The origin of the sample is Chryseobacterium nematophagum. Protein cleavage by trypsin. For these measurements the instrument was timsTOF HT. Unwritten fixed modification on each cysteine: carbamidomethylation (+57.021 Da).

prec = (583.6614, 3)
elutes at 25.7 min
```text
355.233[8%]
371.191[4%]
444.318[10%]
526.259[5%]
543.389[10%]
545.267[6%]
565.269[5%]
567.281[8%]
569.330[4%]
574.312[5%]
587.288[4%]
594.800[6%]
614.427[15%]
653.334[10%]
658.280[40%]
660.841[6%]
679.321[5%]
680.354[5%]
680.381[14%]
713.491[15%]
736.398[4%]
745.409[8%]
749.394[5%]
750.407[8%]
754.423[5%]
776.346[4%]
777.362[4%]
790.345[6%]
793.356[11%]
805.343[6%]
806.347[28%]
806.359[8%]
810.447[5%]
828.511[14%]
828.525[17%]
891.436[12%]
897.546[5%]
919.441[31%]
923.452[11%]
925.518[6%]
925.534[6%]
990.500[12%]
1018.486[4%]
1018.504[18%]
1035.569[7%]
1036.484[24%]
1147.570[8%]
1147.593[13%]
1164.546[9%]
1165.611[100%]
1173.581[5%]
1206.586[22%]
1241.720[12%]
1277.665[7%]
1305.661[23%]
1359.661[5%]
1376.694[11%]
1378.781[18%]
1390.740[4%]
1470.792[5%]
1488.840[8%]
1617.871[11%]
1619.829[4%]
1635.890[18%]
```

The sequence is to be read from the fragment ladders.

The neutral mass of the precursor (m/z 583.6614, 3+) is 1747.962 Da.

y fragments, read from the C-terminus, starting with one water and one proton (19.018):
y ion 444.318: +425.300 = a gap that this step does not resolve
y ion 543.389: +99.071 = V
y ion 614.427: +71.038 = A
y ion 713.491: +99.064 = V
y ion 828.525: +115.034 = D
y ion 1241.720: +413.195 = a gap that this step does not resolve
y ion 1378.781: +137.061 = H
y ion 1635.890: +257.109 = a gap that could be A + W, or E + Q
End of the y ladder to MH+: 113.08 = L/I

The b-ion series, read from the N-terminus, with a start of 1.007 (one proton):
b ion 371.191: +370.184 = a gap that this step does not resolve
b ion 565.269: +194.078 = a gap that could be G + H
b ion 679.321: +114.052 = N
b ion 793.356: +114.035 = N
b ion 1036.484: +243.128 = a gap that could be D + K, or R + S
b ion 1206.586: +170.102 = a gap that could be A + V, or G + L/I
b ion 1305.661: +99.075 = V
From the last b ion to the whole peptide (MH+, less water): 425.30 = a gap that this step does not resolve

From b 565.269, y 1241.720 and the neutral mass: 57.01 = G
From b 793.356, y 828.525 and the neutral mass: 128.10 = K

Together the steps give L[gap 257.109]HGNNKDVAV[gap 425.300], with each open stretch written as its mass. L is written for L/I.

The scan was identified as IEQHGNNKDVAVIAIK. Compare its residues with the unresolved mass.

The gap of 257.109 is EQ, calculated 257.101.
The gap of 425.300 is IAIK, calculated 425.300.
The whole peptide comes to 1747.958 Da, against 1747.962 measured.

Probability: 0.99
Marked peaks:
int. AVIA 355.233
b3 371.191
y4 444.318
y5 543.389
b5 565.269
b11-H2O^2+ 594.800
y6 614.427
b12^2+ 653.334
b6 679.321
y7 713.491
b14-H2O^2+ 736.398
y14-NH3^2+ 745.409
b7-NH3 776.346
b7 793.356
y8 828.525
b9-H2O 1018.486
b9 1036.484
b11 1206.586
y12 1241.720
a12 1277.665
b12 1305.661
y13 1378.781
y14-H2O 1488.840
y15-H2O 1617.871
y15 1635.890